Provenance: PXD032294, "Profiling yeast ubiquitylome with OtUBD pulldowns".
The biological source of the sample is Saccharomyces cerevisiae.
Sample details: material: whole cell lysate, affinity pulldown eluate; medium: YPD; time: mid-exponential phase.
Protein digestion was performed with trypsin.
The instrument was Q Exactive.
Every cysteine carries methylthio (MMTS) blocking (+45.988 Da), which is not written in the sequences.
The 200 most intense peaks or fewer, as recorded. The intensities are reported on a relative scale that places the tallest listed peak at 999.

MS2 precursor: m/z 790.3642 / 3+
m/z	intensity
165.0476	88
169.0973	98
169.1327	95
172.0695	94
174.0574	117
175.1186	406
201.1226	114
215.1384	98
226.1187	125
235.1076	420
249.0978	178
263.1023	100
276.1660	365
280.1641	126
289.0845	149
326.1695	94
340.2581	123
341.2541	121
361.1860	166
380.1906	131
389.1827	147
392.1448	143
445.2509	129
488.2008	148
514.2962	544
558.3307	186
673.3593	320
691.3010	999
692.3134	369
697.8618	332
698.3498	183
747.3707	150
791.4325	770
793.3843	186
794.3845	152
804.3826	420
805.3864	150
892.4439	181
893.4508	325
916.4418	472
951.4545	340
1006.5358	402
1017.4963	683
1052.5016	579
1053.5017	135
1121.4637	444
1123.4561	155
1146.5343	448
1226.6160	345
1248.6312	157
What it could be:
  KVLDEGCSNEPVTFLGENDTR 90%
Monoisotopic mass: 2368.0675 Da | Mass error: +1.4 ppm | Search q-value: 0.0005 | Source protein: Bud site selection protein 4 (BUD4, P47136) | Protein's organism: Saccharomyces cerevisiae | Observed mass: 2368.071 Da | Residues whose order the peaks leave open: K1-L3, D4-E10, P11-V12, G16-D19
Ion assignments: 175.1186 [y1]; 276.1660 [y2]; 326.1695 [int. EPV]; 341.2541 [b3]; 558.3307 [int. PVTFL]; 691.3010 [y6]; 804.3826 [y7]; 805.3864 [y7 iso1]; 951.4545 [y8]; 1052.5016 [y9]; 1053.5017 [y9 iso1]; 1121.4637 [b10]; 1248.6312 [y11]